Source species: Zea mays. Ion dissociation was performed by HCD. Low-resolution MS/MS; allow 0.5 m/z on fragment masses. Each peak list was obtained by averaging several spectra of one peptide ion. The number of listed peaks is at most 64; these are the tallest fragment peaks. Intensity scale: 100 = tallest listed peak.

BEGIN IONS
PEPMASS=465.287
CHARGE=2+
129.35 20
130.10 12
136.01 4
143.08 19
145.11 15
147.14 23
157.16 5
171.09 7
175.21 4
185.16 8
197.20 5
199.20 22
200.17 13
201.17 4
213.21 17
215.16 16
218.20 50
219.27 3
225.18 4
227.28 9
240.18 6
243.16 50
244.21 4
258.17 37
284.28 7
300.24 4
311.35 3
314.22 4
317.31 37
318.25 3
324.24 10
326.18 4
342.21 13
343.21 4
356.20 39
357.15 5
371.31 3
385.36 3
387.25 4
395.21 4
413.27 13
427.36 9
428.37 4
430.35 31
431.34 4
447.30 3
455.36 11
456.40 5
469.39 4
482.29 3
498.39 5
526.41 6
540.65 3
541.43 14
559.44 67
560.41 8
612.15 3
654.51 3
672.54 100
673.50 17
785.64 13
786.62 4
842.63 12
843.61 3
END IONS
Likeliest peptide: SGLLEIVAK - 99%
PTMs: none
Order not fixed by the main ion series: none
Fragment annotation:
  130.10 y1-NH3
  145.11 b2
  147.14 y1
  218.20 y2
  240.18 b3-H2O
  258.17 b3
  300.24 y3-NH3
  317.31 y3
  371.31 b4
  430.35 y4
  431.34 y4 M+1
  482.29 b5-H2O
  541.43 y5-H2O
  559.44 y5
  560.41 y5 M+1
  654.51 y6-H2O
  672.54 y6
  673.50 y6 M+1
  785.64 y7
  786.62 y7 M+1
  842.63 y8
  843.61 y8 M+1